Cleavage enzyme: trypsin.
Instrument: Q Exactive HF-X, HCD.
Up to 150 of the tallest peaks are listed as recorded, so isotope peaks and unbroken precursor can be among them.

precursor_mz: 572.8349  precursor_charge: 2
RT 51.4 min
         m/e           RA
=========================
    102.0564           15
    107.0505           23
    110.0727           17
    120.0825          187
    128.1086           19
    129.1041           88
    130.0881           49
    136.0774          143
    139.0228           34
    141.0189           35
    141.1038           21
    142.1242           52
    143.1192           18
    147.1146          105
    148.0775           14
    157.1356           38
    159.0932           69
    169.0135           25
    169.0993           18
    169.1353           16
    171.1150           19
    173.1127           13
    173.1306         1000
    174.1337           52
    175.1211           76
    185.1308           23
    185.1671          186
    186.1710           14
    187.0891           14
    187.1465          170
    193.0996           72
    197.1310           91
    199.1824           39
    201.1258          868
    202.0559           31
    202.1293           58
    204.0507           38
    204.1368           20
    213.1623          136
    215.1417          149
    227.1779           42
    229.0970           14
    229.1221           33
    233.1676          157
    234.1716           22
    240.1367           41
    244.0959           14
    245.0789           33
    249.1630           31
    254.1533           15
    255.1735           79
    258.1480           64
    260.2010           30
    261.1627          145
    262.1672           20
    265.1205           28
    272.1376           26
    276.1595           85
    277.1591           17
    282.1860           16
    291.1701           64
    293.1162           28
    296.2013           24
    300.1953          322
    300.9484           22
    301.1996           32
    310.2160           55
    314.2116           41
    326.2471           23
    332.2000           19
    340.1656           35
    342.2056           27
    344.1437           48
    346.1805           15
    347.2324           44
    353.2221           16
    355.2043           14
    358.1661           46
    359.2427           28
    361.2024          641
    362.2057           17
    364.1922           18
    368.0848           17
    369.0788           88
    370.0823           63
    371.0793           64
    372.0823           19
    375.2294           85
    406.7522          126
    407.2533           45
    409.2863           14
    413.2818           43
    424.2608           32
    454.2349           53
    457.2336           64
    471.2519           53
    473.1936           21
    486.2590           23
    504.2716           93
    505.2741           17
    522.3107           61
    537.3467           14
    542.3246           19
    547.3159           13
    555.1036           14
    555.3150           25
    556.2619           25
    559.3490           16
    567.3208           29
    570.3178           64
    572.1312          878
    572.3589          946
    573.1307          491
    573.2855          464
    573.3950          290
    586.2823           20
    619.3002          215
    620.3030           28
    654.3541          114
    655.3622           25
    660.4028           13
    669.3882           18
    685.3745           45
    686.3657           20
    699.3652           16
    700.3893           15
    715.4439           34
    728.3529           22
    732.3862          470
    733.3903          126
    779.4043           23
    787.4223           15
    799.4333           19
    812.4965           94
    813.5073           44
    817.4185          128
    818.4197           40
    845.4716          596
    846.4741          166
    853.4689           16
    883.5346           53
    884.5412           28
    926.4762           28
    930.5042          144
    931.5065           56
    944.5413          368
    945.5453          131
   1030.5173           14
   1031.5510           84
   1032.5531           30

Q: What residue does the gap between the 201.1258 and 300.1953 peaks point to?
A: Between the peaks lies a gap of 99.0695, matching valine (V), for which the residue mass is 99.0684.

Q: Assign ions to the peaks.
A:
147.1146 y1 +K
276.1595 y2 +E
375.2294 y3 +V
504.2716 y4 +E
619.3002 y5 +D
732.3862 y6 +I
845.4716 y7 +L
944.5413 y8 +V
201.1258 b2 +SL
300.1953 b3 +V
413.2818 b4 +L
129.1041 y1-H2O
130.0881 y1-NH3
258.1480 y2-H2O
486.2590 y4-H2O
282.1860 b3-H2O
173.1306 a2
185.1671 int. LV-CO
199.1824 int. LI-CO
213.1623 int. LV
227.1779 int. LI
229.1221 int. ID
245.0789 int. DE
326.2471 int. LVL
342.2056 int. LID
358.1661 int. IDE
457.2336 int. IDEV
471.2519 int. LIDE
473.1936 int. DEVE
102.0564 immonium E
174.1337 a2 M+1
186.1710 int. LV-CO M+1
202.1293 b2 M+1
301.1996 b3 M+1
505.2741 y4 M+1
620.3030 y5 M+1
733.3903 y6 M+1
846.4741 y7 M+1
945.5453 y8 M+1

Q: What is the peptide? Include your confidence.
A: SLVLIDEVEK, probability 99%

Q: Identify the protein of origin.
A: ClpB protein (C122C_0485, A0ABM9V2D3, Leuconostoc gasicomitatum), residues 496 to 505; it is shared, with other genes numbering 1.

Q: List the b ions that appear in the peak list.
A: b2, b3 and b4.

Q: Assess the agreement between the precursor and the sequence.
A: The calculated m/z comes out at 572.8266, for an error of +14.4 ppm.

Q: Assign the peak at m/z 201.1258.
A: The ion b2 accounts for m/z 201.1258: the first 2 residues (SL), charge 1+.